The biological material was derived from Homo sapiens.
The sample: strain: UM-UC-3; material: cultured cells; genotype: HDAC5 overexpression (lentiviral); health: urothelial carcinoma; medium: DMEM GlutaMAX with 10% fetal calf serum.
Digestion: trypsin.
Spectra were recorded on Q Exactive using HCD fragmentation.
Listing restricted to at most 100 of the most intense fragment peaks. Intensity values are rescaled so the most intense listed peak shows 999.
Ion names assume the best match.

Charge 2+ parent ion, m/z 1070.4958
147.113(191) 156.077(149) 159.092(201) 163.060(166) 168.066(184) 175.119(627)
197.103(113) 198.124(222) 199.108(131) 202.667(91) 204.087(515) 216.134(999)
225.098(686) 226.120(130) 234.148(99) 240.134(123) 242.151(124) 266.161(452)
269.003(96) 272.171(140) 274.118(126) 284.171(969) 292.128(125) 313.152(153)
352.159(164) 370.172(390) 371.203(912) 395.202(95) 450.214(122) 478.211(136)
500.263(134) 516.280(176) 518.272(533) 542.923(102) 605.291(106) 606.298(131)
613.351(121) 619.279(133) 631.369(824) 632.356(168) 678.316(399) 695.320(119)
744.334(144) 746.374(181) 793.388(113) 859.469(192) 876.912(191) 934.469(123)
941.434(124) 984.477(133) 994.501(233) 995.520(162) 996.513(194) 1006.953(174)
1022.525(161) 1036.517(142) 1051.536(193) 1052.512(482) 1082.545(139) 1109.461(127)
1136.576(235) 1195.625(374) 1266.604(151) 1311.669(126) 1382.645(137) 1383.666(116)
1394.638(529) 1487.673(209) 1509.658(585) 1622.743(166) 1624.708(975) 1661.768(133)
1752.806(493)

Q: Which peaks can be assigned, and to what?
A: 1624.708 is y13+ | 284.171 is y2+ | 371.203 is y3+ | 1509.658 is b13+ | 518.272 is y4+ | 1394.638 is y11+ | 1752.806 is y14+ | 266.161 is y2-H2O+ | 370.172 is b4-H2O+ | 1136.576 is y9+ | 859.469 is y7+ | 876.912 is y14++ | 147.113 is y1+ | 746.374 is y6+ | 516.280 is b5+ | 1622.743 is b14+ | 1022.525 is y8+ | 500.263 is y4-H2O+ | 984.477 is y16++ | 613.351 is y5-H2O+

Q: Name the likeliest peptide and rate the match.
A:
1) GDSKKDDEENYLDLFSHK, 99%

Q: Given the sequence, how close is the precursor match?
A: Calculated m/z 1070.4951 implies an error of +0.7 ppm.

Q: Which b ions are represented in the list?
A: b5, b13 and b14.

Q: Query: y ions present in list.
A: y1, y2, y3, y4, y6, y7, y8, y9, y11, y13, y14 and y16.